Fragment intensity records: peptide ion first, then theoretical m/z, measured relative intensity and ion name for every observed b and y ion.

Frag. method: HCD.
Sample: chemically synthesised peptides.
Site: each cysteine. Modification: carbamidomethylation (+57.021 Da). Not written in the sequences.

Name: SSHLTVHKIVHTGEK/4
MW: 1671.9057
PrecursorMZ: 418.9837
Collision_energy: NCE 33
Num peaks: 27
147.113 100 y1
167.092 8 y3++
175.071 20 b2
276.155 9 y2
286.145 11 y5++
312.130 50 b3
333.177 52 y3
350.201 23 y9+++
383.224 12 y10+++
392.222 7 y7++
413.903 9 b11+++
416.907 11 y11+++
425.214 32 b4
434.225 93 y4
454.602 9 y12+++
456.269 22 y8++
500.288 20 y13+++
502.288 10 b9++
509.607 10 b14+++
524.799 37 y9++
526.262 30 b5
571.283 45 y5
574.333 23 y10++
624.857 11 y11++
670.352 47 y6
783.436 40 y7
911.531 13 y8

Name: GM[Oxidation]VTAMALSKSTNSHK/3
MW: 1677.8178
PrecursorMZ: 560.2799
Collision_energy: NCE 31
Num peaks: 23
147.113 37 y1
205.064 65 b2
284.172 8 y2
304.133 17 b3
371.204 4 y3
401.214 3 y7++
444.730 6 y8++
485.247 4 y4
501.272 7 y9++
536.791 17 y10++
586.294 10 y5
602.311 27 y11++
637.830 38 y12++
673.326 38 y6
688.354 100 y13++
737.888 96 y14++
766.863 7 b15++
791.379 5 b8
801.421 12 y7
888.453 42 y8
1001.537 22 y9
1072.575 14 y10
1203.615 4 y11

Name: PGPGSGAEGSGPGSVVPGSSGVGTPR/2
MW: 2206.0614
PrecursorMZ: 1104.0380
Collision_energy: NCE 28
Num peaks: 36
155.081 2 b2
175.119 1 y1
252.134 1 b3
272.172 9 y2
309.156 3 b4
373.219 2 y3
396.188 4 b5
430.241 7 y4
453.209 2 b6
524.246 7 b7
529.309 1 y5
586.331 4 y6
653.289 15 b8
673.363 4 y7
710.310 3 b9
760.395 2 y8
797.342 7 b10
817.416 4 y9
854.364 6 b11
914.469 100 y10
951.417 1 b12
1008.438 2 b13
1013.537 16 y11
1027.001 29 y24++
1055.512 8 y25++
1112.606 4 y12
1194.539 9 b15
1199.638 2 y13
1293.607 39 b16
1353.712 9 y15
1410.734 9 y16
1497.766 4 y17
1554.787 10 y18
1683.830 3 y19
1754.867 1 y20
1811.888 2 y21

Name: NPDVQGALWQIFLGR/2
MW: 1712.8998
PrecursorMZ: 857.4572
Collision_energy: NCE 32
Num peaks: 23
175.119 17 y1
212.103 53 b2
232.140 19 y2
327.130 18 b3
345.224 10 y3
426.198 21 b4
492.293 28 y4
554.257 5 b5
605.377 15 y5
611.278 3 b6
682.315 6 b7
733.436 19 y6
795.400 4 b8
800.436 3 y14++
919.515 48 y7
981.479 3 b9
1032.599 32 y8
1103.636 20 y9
1160.657 100 y10
1222.621 3 b11
1288.716 88 y11
1387.784 32 y12
1502.811 13 y13